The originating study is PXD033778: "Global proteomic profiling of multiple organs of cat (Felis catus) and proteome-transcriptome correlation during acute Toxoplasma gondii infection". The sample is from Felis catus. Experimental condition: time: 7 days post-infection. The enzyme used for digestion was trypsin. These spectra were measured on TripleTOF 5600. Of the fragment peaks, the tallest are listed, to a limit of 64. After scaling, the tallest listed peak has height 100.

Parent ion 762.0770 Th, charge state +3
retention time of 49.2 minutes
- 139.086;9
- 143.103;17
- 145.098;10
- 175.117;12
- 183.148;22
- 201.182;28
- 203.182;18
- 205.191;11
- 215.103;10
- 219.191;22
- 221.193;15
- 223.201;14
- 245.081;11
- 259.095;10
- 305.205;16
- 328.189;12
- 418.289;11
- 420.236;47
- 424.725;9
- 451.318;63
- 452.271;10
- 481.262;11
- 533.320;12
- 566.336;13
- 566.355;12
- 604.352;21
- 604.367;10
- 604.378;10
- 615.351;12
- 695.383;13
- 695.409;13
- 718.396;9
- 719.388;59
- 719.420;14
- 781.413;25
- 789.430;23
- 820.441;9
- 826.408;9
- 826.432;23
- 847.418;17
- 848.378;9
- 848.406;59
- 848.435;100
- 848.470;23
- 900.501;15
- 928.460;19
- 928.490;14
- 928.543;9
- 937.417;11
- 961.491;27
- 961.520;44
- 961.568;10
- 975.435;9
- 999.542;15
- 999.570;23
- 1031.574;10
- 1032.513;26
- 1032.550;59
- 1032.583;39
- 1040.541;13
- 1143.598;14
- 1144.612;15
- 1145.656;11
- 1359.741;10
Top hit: [iTRAQ8plex]-DLADELALVDVMEDK[iTRAQ8plex] (confidence 99%)
Molecular formula: C85[13C]14H166N22[15N]2O34S | Bond coverage: 14 of 14 | Source protein: L-lactate dehydrogenase (LDHA, A0ABI7YCM0) | Neutral mass: 2283.209 Da | Residues whose order the peaks leave open: none
Identified fragments: 451.318 [y1], 566.336 [y2], 695.383 [y3], 826.432 [y4], 1040.541 [y6], 420.236 [b1], 533.320 [b2], 604.367 [b3], 719.388 [b4], 848.435 [b5], 961.520 [b6], 1032.550 [b7], 1145.656 [b8], 1359.741 [b10], 820.441 [a5], 328.189 [int LVD]